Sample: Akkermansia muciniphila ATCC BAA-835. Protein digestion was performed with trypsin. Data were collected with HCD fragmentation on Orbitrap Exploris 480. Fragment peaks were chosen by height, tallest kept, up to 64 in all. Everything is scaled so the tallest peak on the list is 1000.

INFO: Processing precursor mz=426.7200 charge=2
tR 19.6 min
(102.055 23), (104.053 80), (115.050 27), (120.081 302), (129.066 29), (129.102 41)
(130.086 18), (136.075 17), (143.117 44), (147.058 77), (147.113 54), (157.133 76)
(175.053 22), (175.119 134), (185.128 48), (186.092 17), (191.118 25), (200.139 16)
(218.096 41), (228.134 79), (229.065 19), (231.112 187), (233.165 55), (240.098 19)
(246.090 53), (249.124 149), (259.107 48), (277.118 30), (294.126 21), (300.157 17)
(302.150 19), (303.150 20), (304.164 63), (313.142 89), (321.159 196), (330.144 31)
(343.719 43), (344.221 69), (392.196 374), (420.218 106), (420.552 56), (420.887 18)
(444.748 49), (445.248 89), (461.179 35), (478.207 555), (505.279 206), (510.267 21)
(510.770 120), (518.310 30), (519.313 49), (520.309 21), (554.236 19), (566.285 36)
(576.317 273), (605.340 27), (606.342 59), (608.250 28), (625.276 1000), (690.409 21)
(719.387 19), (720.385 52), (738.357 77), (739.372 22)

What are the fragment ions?
y1 (147.113), y2 (321.159), y3 (392.196), y4 (505.279), y5 (576.317), b2 (277.118), y1-H2O (129.102), y1-NH3 (130.086), y2-H2O (303.150), b2-H2O (259.107), b3-H2O (330.144), a1 (102.055), a2 (249.124), Imm-F (120.081)

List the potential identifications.
EFALAC(+71.04)K, 90%

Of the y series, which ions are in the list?
y1, y2, y3, y4 and y5.

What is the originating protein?
alpha-L-fucosidase (Amuc_0392, B2UNB9), residues 147 to 153.

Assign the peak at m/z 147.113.
m/z 147.113 corresponds to y1, i.e. the last residue (K), charge 1+.

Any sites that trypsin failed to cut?
None were missed.